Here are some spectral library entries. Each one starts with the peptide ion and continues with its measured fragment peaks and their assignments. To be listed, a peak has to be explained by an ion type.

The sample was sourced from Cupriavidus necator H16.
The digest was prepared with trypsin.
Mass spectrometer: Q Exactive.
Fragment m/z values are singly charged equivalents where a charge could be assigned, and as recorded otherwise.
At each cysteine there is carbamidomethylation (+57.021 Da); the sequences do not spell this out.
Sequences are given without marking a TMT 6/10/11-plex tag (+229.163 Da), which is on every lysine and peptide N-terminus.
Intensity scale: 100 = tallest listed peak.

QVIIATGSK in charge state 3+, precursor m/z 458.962
101.072  2 immonium Q
141.066  4 int TG-H2O
145.098  8 int AT-CO
155.082  4 int AT-H2O
157.134  3 int IA-CO
159.077  6 int TG
173.093  6 int AT
185.130  3 int IA
223.154  3 y_2-H2O²⁺
230.171  53 cleaved tag
232.159  3 y_2²⁺
330.235  6 a_1
358.230  53 b_1
376.277  43 y_1
429.304  12 a_2
445.299  2 y_2-H2O
457.299  87 b_2
463.309  31 y_2
502.321  8 y_3-H2O
520.331  45 y_3
542.389  17 a_3
570.383  100 b_3
603.369  7 y_4-H2O
621.379  23 y_4
655.473  2 a_4
674.405  19 y_5-H2O
683.467  33 b_4
692.416  13 y_5
754.504  9 b_5
787.488  4 y_6-H2O
805.498  3 y_6
Estimated confidence: almost certain, 99%